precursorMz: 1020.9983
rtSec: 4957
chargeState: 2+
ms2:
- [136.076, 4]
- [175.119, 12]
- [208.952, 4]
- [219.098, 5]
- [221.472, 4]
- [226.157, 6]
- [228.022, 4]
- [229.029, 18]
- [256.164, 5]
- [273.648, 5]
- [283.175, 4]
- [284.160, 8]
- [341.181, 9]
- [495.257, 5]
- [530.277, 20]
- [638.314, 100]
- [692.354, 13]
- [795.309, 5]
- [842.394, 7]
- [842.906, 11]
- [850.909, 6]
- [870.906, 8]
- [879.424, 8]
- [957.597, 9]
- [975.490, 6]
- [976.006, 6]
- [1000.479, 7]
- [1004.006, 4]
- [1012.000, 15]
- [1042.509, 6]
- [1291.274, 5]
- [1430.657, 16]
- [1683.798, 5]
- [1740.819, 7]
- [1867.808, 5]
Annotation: {"y11 2+": 638.314, "y13-NH3": 1430.657, "prec-H2O 2+": 1012.000, "y5": 692.354, "y1": 175.119, "b4": 341.181, "y17-NH3 2+": 870.906, "y17 2+": 879.424, "b3": 284.160, "y17-NH3": 1740.819, "y16-NH3 2+": 842.394, "y9-NH3": 1042.509, "y16 2+": 850.909, "b6": 495.257, "y16-NH3": 1683.798, "a3": 256.164}
Proposed sequence: [Acetyl]-AGLGPGVGDSEGGPRPLFC[Carbamidomethyl]R
Assignment confidence: highly likely, 90%
Modified residues: acetylation on the N-terminus and carbamidomethylation on C19
Chemical formula: C87H137N27O28S
Theoretical neutral mass: 2039.9847 Da
Error: -1.3 ppm
Intensity explained: 63%
Backbone bonds with an ion: 6 of 19
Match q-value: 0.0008
Protein match: Protein kinase C gamma type (PRKCG, P05129)
Precursor neutral mass: 2039.982 Da
Order not fixed by the main ion series: A1-L3, P5-G6, V7-D9, S10-R15, P16-C19

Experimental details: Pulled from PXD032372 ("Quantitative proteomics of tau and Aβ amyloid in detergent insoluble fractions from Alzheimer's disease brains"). Sample: Homo sapiens. Sample details: material: frontal cortex; clinical group: Alzheimer's disease. Cleaved with Lys-N. Data were collected with HCD fragmentation on Orbitrap Eclipse.